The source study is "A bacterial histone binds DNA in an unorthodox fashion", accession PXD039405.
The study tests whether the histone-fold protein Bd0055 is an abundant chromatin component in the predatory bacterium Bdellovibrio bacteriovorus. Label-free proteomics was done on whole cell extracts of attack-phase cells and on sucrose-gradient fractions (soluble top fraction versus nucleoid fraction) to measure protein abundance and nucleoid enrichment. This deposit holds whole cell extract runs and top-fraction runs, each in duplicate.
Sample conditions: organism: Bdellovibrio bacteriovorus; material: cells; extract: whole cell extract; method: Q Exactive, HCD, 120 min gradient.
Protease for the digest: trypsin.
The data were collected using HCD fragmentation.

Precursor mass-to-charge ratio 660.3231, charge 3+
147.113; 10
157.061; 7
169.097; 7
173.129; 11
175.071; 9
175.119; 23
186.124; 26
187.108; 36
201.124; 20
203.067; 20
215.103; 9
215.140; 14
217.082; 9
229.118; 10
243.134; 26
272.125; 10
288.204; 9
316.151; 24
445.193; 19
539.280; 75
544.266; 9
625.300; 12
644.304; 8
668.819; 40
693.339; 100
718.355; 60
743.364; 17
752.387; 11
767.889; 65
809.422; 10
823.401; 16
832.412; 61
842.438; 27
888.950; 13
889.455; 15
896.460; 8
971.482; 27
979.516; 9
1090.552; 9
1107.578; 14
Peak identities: -
Proposed peptides: unassigned
Precursor neutral mass: 1977.947 Da